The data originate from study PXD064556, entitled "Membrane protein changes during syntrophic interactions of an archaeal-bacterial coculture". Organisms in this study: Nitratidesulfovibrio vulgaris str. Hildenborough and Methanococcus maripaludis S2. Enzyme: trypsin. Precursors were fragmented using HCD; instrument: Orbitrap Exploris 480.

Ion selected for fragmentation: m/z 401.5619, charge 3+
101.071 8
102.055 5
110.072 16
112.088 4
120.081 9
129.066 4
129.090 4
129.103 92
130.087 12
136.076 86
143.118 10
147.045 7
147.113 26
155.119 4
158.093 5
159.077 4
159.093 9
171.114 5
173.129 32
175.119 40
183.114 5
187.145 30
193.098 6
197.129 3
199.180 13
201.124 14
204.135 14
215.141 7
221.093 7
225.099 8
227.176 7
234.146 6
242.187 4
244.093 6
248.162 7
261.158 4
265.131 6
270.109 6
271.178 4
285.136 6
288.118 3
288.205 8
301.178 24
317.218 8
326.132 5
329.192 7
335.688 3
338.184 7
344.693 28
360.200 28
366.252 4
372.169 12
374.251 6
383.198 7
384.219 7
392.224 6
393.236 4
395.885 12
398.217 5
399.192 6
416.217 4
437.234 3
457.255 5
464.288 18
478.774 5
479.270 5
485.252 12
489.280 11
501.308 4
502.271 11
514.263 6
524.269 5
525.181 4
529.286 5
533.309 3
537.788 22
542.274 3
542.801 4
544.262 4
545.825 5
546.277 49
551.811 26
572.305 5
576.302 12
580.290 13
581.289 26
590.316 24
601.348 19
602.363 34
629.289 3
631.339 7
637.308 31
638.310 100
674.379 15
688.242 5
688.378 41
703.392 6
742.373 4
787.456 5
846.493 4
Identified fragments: {"immonium Q": 101.071, "immonium E": 102.055, "immonium R-17": 112.088, "y1-17": 158.093, "immonium W": 159.093, "y1": 175.119, "b2-17": 183.114, "y4-17^2": 265.131, "y3": 360.200, "precursor-17^3": 395.885, "b4-17": 399.192, "b4": 416.217, "y8^2": 502.271, "y9^2": 537.788, "y4": 546.277, "y5": 674.379, "y6": 787.456}
Possible peptides:
1. KASELKWGQR (99%)
Modifications: none
Calculated monoisotopic mass: 1201.6568 Da
Mass error: +5.9 ppm
Intensity explained: 18%
From protein: Large ribosomal subunit protein eL42 (rpl44e, Q6LWK0)
Likely interfering peptide: ISHFIGK [z=2] - y1 147.113, b2 201.124, y2 204.135, y3 317.218, b3 338.184, y4 464.288, b4 485.252, y5 601.348, y6 688.378